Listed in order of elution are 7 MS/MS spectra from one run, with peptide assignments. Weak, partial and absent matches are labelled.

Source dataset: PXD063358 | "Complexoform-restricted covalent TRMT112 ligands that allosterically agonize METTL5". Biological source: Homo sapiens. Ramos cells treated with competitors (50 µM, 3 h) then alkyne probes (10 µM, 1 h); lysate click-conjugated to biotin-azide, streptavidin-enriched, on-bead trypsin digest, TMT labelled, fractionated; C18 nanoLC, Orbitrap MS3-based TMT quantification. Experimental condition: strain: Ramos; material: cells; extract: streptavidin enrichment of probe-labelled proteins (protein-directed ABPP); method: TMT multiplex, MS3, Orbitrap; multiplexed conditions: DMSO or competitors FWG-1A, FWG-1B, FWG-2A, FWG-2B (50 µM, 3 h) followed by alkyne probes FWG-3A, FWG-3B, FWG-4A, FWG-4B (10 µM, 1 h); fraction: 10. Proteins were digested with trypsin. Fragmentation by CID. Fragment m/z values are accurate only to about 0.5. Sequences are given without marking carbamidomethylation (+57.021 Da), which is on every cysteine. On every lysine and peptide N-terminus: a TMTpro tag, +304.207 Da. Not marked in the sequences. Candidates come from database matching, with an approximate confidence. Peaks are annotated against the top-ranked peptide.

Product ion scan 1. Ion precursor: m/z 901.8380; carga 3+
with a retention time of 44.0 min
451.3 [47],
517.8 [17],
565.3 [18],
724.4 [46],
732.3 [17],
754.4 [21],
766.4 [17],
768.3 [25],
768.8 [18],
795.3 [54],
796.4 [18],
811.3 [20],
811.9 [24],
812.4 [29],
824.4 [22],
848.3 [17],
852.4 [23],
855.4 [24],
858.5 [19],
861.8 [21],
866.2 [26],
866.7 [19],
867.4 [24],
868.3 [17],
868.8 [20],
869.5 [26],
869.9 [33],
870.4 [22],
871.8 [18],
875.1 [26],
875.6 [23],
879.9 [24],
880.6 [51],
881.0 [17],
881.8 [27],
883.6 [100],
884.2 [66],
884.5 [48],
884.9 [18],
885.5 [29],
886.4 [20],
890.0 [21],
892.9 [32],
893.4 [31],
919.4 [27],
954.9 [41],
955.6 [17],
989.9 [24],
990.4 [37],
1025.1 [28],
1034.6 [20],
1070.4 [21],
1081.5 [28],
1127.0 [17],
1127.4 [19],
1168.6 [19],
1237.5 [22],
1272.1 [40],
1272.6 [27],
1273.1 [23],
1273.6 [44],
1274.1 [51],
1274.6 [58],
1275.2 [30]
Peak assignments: y1 = 451.3, b4++ = 517.8, y3 = 724.4, b11++ = 732.3, y4 = 795.3, b13++ = 811.9, b2 = 824.4, y5-H2O = 848.3, a3 = 893.4, b16++ = 954.9, b17++ = 990.4, b4 = 1034.6, y7 = 1081.5, y8 = 1168.6
Assignment: KSPLGGGGGSGASSQAACLK via the M+1 peak [near certain]
Order not fixed by the main ion series: K1-S2, P3-L4, G5-G11, S14-A16, C18-L19

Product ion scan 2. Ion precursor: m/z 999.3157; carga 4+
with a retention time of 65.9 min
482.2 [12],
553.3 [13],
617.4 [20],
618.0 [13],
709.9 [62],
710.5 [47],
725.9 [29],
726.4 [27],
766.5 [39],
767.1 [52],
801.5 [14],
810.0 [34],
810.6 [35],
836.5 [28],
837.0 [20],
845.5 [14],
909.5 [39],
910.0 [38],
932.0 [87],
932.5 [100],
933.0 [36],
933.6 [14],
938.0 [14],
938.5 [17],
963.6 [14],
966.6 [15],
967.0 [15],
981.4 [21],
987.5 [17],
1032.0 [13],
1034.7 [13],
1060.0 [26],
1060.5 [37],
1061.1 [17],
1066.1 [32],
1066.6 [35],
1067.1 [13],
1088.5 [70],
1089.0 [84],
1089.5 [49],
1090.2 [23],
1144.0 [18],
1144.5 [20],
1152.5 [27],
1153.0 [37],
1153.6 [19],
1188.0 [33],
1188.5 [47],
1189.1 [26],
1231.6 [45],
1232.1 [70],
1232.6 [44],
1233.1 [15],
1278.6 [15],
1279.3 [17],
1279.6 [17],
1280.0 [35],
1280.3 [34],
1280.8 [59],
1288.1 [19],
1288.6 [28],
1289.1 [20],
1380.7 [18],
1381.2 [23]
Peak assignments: b5++ = 553.3, b6++ = 617.4, b8++ = 709.9, y22+++ or y14++ = 726.4, b9++ = 766.5, b10++ = 810.0, b11++ = 845.5, b12++ = 909.5, y18++ = 932.5, b13++ = 938.0, b3 = 963.6, b14++ = 966.6, y20++ = 1032.0, b4 = 1034.7, y21++ = 1060.5, b16++ = 1066.1, y22++ = 1089.0, y23++ = 1153.0, y24++ = 1188.5, y25++ = 1232.1, y26-H2O++ = 1279.3, y26++ = 1288.6, y28++ = 1381.2
Assignment: KILAAQGQLSAQGGAQPSVEAPAAPRPTATQLTR via the M+1 peak [very likely]
Order not fixed by the main ion series: K1-L3, G7-Q8, A15-Q16, P17-R34

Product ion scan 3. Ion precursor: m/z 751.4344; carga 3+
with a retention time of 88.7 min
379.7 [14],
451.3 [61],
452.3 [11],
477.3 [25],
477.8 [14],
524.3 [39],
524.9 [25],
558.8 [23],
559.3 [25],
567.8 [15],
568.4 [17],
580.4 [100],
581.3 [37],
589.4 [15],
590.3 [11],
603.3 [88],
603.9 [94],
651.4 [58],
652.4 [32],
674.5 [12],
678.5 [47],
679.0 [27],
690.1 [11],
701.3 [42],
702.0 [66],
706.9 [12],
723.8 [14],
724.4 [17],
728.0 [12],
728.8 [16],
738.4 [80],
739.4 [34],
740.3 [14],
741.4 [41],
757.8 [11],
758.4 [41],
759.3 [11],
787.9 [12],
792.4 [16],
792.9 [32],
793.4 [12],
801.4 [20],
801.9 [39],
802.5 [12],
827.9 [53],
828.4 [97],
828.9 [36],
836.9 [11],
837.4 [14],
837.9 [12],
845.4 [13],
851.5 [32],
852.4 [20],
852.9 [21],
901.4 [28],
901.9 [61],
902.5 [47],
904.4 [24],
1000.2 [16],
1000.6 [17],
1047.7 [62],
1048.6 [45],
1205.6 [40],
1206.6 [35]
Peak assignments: y1 = 451.3, y1 iso1 = 452.3, y7++ = 524.3, b7-H2O++ = 558.8, b7++ = 567.8, y2 = 580.4, y2 iso1 = 581.3, b2 = 589.4, b8++ = 603.3, y3 = 651.4, y3 iso1 = 652.4, b10++ = 701.3, y4 = 738.4, y4 iso1 = 739.4, b11++ = 758.4, b12++ = 801.9, b13++ = 836.9, y5 = 851.5, y5 iso1 = 852.4, b14++ = 901.9, y7 = 1047.7, y7 iso1 = 1048.6, b8 = 1205.6, b8 iso1 = 1206.6
Assignment: HFPLATYAPVISAEK [near certain]
Order not fixed by the main ion series: H1-F2, P3-Y7, P9-V10

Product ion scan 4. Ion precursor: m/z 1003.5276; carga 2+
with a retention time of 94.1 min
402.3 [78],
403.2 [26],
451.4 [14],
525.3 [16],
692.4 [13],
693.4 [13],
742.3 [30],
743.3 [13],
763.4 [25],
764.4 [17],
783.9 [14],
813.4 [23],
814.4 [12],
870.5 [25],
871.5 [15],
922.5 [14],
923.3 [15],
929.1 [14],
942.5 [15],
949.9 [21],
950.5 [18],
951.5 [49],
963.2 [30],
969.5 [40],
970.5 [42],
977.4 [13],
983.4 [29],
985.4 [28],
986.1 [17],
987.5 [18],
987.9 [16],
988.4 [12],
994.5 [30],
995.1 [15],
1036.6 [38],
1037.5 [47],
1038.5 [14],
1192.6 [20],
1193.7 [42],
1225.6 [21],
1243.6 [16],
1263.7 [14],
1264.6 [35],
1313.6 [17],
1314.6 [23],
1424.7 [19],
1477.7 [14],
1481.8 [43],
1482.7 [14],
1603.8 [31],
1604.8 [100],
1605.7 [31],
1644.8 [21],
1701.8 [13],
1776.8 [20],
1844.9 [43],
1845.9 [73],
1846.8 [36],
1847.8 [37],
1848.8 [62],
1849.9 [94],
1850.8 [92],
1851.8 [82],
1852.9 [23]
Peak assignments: b2 = 525.3, y6 = 692.4, b4 = 742.3, b4 iso1 = 743.3, y7 = 763.4, b5 = 813.4, b5 iso1 = 814.4, b6 = 870.5, b6 iso1 = 871.5, b7-H2O = 951.5, b7 = 969.5, y10 = 1036.6, y12 = 1192.6, y13 = 1263.7, b11 = 1313.6
Assignment: GYGCAGVSSVAYGLLAR via the M+1 peak [very likely]
Order not fixed by the main ion series: G1-Y2, G3-C4, S8-V10, Y12-R17

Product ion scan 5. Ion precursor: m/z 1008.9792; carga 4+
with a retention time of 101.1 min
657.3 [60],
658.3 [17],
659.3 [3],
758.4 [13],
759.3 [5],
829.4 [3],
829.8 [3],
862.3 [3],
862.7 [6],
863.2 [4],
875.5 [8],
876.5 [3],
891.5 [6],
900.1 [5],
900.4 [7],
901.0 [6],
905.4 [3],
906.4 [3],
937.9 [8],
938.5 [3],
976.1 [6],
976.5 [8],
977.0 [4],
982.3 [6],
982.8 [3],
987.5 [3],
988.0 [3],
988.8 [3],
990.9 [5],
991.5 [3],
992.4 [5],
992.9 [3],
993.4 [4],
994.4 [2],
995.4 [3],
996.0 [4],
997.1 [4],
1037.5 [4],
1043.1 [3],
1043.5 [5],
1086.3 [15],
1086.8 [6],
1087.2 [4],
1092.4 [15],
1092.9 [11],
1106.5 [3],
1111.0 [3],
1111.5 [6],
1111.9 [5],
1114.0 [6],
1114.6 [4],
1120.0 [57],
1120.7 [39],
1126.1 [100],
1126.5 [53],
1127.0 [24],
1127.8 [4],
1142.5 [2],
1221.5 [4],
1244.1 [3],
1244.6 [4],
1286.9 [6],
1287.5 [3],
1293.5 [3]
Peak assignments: y5 = 657.3, y6 = 758.4, y6 iso1 = 759.3, y7 = 905.4, y8 = 992.4, b27-H2O+++ = 1086.3, b27+++ = 1092.4, b17++ = 1092.9, y9 = 1106.5, b28+++ = 1126.1, y10 = 1221.5
Assignment: M(+15.99)SFSSNLNHYGMTHVASVSDVLLDNSFTPPCQR via the M+1 peak [toss-up]; MSFSSNLNHYGM(+15.99)THVASVSDVLLDNSFTPPCQR via the M+1 peak [long shot]
The site of the modification is ambiguous.

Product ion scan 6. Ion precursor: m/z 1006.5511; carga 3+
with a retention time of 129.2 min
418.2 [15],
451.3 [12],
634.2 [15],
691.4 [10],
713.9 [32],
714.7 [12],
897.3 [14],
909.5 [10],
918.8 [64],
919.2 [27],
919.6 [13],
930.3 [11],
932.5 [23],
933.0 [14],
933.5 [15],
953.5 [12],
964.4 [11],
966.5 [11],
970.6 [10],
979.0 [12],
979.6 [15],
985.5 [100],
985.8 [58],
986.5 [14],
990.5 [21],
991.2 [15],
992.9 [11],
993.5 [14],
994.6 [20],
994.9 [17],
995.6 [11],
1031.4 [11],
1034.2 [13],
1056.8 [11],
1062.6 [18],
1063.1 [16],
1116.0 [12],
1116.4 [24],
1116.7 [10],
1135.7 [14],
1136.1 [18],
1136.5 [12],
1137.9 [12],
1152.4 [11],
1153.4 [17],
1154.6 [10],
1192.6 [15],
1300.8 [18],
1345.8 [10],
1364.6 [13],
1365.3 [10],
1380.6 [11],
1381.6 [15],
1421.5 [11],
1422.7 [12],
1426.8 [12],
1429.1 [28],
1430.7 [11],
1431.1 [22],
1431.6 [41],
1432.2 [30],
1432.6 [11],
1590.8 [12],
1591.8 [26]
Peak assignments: b1 = 418.2, y6 = 634.2, b7++ = 713.9, b11++ = 932.5, b6 = 994.6, b13++ = 1062.6, b14++ = 1136.1, y10 = 1153.4, y10 iso1 = 1154.6, b15++ = 1192.6, b19++ = 1364.6, y12 = 1380.6, b7 = 1426.8, y14 = 1590.8
Assignment: LLGYNEKPINLQMFIGTADDR via the M+1 peak [likely]; LLGYNEKPIN(+0.98)LQMFIGTADDR [long shot]
The extra dalton could be deamidation or an isotope peak.

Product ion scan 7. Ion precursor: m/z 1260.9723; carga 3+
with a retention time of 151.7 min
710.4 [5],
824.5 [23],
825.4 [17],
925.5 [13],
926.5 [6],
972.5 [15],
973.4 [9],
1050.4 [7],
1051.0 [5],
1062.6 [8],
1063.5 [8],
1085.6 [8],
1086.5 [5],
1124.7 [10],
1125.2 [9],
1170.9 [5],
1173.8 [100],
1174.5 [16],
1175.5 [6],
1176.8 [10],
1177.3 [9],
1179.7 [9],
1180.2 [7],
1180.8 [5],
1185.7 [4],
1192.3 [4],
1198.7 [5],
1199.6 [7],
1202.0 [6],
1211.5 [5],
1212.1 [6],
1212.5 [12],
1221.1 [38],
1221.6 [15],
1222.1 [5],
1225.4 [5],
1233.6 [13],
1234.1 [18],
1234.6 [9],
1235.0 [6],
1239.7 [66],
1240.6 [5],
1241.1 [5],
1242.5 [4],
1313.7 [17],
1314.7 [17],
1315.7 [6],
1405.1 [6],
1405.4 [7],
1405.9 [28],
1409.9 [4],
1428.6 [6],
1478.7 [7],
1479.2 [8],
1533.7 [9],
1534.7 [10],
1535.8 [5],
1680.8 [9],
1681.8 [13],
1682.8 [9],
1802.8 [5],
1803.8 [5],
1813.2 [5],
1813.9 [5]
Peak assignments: y7 = 824.5, y8 = 925.5, y8 iso1 = 926.5, b5 = 972.5, b5 iso1 = 973.4, y9 = 1062.6, b6 = 1085.6, b6 iso1 = 1086.5, b7 = 1198.7, y21++ = 1234.1, b8 = 1313.7, b8 iso1 = 1314.7, b10 = 1533.7, b11 = 1680.8, y28++ = 1681.8, b28++ = 1802.8
Assignment: LYEFDLIDGYFPTVNYTTM(+15.99)IHTPENPVIR via the M+2 peak [likely]; LYEFDLIDGYFPTVN(+0.98)YTTM(+15.99)IHTPENPVIR via the M+1 peak [long shot]
The extra dalton could be deamidation or an isotope peak.